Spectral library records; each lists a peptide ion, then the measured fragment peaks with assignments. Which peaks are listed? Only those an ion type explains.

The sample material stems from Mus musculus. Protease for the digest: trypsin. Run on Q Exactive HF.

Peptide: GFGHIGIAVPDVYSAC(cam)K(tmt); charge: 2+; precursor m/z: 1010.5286
120.0811 6 immonium F
177.1025 5 a2
205.0975 6 b2
230.1704 89 whole tag
242.1499 10 int GIA
308.1716 17 int GHI
312.1555 25 int VPD
342.1564 5 int FGH
365.1931 9 int GHIG
371.1828 100 a4
376.2757 49 y1
381.1662 4 b4-H2O
399.1777 73 b4
466.2563 4 b10-H2O 2+
475.2193 4 int PDVY
484.2671 35 a5
512.2616 28 b5
536.3072 49 y2
541.2890 22 a6
569.2828 34 b6
607.3441 25 y3
654.3729 15 a7
682.3686 26 b7
694.3768 44 y4
725.4109 4 a8
753.4048 15 b8
852.4709 4 b9
857.4384 26 y5
956.5075 25 y6
1168.5872 42 y8
1338.6862 4 y10
Probability: 99%